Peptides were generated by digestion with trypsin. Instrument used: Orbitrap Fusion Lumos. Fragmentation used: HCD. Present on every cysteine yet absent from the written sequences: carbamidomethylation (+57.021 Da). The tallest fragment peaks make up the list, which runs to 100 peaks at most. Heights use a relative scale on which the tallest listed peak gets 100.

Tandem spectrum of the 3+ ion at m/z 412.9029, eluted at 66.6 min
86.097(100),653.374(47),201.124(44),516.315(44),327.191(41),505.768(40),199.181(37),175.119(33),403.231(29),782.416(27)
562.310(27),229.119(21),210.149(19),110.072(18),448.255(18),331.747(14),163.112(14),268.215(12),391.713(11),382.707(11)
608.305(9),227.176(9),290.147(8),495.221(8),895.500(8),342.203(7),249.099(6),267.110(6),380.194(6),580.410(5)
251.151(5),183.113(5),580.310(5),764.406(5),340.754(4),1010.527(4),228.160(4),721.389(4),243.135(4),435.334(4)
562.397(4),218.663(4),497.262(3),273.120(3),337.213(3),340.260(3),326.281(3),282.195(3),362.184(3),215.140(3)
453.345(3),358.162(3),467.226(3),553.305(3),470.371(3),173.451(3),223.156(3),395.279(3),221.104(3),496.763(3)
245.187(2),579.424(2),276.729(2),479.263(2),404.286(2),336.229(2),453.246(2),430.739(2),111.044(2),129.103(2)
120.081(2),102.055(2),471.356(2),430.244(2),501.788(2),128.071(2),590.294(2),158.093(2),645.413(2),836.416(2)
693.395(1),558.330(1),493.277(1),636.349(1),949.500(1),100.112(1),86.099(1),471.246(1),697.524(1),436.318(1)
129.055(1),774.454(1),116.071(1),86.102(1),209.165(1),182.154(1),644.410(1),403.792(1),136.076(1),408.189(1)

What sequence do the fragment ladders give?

The precursor is at m/z 412.9029, its charge is 3+, and its neutral mass is 1235.687 Da.

y ladder from the C-terminus, baseline water + proton = 19.018:
y1 175.119: +156.101 = R
y2 290.147: +115.028 = D
y3 403.231: +113.084 = L/I
y4 516.315: +113.084 = L/I
y5 653.374: +137.059 = H
y6 782.416: +129.042 = E
y7 895.500: +113.084 = L/I
y8 1010.527: +115.027 = D
Intact peptide (MH+) less the final y ion: 226.17 = a mass that would fit L/I + L/I

Here is the b series, read from the N-terminus and starting from a proton (1.007):
b2 227.176: +226.169 = a mass that would fit L/I + L/I
b3 342.203: +115.027 = D
b? 721.389: +379.186 = unidentified residues

Sequence with mass gaps: {226.169}DLEHLLDR. Read L as L or I.

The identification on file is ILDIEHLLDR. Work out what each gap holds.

IL accounts for the 226.169 gap (calc. 226.168).
Peptide mass: 1235.687 Da (calculated).

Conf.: 0.99
Assignments: {"immonium L/I": 86.097, "immonium E": 102.055, "immonium H": 110.072, "y1-NH3": 158.093, "y1": 175.119, "a2": 199.181, "int LD-CO": 201.124, "b2-H2O": 209.165, "int IE-CO": 215.140, "int HL-CO": 223.156, "b2": 227.176, "int LD": 229.119, "int IE": 243.135, "int EH-H2O": 249.099, "int HL": 251.151, "int EH": 267.110, "y2-NH3": 273.120, "y2": 290.147, "y5²⁺": 327.191, "b3": 342.203, "int DIE": 358.162, "int IEH-H2O": 362.184, "int IEH": 380.194, "y6-H2O²⁺": 382.707, "y6²⁺": 391.713, "y3": 403.231, "y7²⁺": 448.255, "int LDIE": 471.246, "int HLLD": 479.263, "int IEHL": 493.277, "int DIEH": 495.221, "y8-H2O²⁺": 496.763, "y8²⁺": 505.768, "y4": 516.315, "y9-H2O²⁺": 553.305, "y9²⁺": 562.310, "y5-NH3": 636.349, "y5": 653.374, "a6": 693.395, "b6": 721.389, "y6-H2O": 764.406, "y6": 782.416, "y7": 895.500, "y8": 1010.527}